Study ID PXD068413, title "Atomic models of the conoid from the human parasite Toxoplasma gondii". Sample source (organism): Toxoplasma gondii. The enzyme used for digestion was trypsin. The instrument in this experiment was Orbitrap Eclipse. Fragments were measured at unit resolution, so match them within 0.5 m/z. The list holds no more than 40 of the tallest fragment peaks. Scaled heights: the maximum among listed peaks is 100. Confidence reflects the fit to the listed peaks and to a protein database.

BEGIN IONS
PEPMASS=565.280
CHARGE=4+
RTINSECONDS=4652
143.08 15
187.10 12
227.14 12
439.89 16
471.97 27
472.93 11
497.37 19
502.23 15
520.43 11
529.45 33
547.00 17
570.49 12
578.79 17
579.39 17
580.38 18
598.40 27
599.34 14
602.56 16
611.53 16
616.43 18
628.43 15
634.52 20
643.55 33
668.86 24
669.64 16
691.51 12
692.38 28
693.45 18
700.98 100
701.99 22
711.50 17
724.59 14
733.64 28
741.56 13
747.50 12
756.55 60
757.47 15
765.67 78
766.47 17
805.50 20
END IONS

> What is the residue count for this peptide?
19 residues.

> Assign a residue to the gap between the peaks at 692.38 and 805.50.
Observed 113.12, residue mass 113.08, matched to leucine or isoleucine (L/I).

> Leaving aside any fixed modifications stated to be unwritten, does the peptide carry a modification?
Yes, the peptide carries oxidation on M17.

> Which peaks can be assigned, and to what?
| m/z | ion |
|---|---|
| 692.38 | y5 |
| 805.50 | y6 |
| 471.97 | y7²⁺ |
| 529.45 | y8²⁺ |
| 578.79 | y9²⁺ |
| 643.55 | y10²⁺ |
| 700.98 | y11²⁺ |
| 765.67 | y12²⁺ |
| 616.43 | b6 |
| 756.55 | y12-H2O²⁺ |
| 598.40 | b6-H2O |
| 711.50 | b7-H2O |

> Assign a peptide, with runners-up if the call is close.
1. EKTLSGLEDEVDHLQEM(ox)LR (99%)

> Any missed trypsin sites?
1 skipped, after K2.

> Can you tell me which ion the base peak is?
The signal at m/z 700.98 is annotated y11²⁺: the last 11 residues (DEVDHLQEMLR), charge 2+.

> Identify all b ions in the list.
b6.

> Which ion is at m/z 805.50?
At m/z 805.50: y6, corresponding to the last 6 residues (LQEMLR), charge 1+.